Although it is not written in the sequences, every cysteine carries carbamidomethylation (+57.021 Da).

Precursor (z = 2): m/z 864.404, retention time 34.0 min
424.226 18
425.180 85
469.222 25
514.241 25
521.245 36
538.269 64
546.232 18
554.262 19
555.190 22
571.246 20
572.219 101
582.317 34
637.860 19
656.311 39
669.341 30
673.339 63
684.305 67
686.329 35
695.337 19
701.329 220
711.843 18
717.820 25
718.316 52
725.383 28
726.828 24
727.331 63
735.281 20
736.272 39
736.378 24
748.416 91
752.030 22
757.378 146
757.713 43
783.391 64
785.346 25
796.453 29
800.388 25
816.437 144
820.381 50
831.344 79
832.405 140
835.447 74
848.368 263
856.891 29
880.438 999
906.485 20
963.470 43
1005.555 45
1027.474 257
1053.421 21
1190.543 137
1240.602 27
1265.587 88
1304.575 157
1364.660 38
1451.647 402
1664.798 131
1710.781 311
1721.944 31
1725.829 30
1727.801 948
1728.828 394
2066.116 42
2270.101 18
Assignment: YIFNYM(ox)PGGSLFM(ox)R [99%]
Mods: oxidation on M6 and oxidation on M13 | Elemental formula: C80H114N18O21S2 | Calculated mass: 1726.7847 Da | Explained intensity: 66% | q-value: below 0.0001 | Protein's organism: Phytophthora nicotianae
Labelled peaks: 880.438 y_8, 1727.801 prec, 1451.647 y_12, 848.368 b_6, 1027.474 y_9, 701.329 b_5, 1304.575 y_11, 816.437 y_8-CH4SO, 832.405 prec-CH4SO 2+, 1190.543 y_10, 572.219 internal FNYM(ox), 831.344 b_6-NH3, 684.305 b_5-NH3, 783.391 y_7, 538.269 b_4, 673.339 a_5, 963.470 y_9-CH4SO, 521.245 b_4-NH3, 582.317 y_4, 669.341 y_5, 469.222 y_3, 514.241 y_9 2+, 717.820 y_12-NH3 2+, 424.226 b_3

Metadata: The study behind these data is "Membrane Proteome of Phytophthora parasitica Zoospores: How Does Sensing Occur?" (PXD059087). Material from Phytophthora nicotianae was analysed. The sample: material: zoospore flagella membrane fraction; time: zoospore stage; medium: V8 liquid medium, then 2% water agar for 7 days, zoospores released in water; extract: membrane-enriched (Mem-PER), SDS-PAGE gel band in-gel tryptic digest. The protein sample was treated with trypsin for digestion. Mass spectrometer: timsTOF Pro.